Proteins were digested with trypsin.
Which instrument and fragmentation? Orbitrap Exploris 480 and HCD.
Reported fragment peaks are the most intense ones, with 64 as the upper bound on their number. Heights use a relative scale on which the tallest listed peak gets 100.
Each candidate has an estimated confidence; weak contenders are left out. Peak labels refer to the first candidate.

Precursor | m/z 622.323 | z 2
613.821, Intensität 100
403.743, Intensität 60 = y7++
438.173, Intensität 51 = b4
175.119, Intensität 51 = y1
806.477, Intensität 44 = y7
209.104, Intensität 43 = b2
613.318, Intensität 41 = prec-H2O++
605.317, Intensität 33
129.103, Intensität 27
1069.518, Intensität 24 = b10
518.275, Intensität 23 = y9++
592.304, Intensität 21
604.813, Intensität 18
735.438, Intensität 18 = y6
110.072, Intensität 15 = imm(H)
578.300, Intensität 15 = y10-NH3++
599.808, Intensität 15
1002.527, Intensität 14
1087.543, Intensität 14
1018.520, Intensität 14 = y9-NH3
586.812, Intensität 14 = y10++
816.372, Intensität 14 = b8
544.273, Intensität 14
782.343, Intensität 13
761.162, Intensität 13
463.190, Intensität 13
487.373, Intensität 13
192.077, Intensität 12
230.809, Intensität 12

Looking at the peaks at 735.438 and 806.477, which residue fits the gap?
Peak-to-peak difference 71.039; matches alanine (A), residue mass 71.037.

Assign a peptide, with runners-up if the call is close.
AHNDAHGLPRR
How sure: highly likely

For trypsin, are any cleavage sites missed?
It contains 1, located after R10.

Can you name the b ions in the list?
b2, b4, b8 and b10.

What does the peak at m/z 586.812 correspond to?
That's y10++ at m/z 586.812, in other words the last 10 residues (HNDAHGLPRR), charge 2+.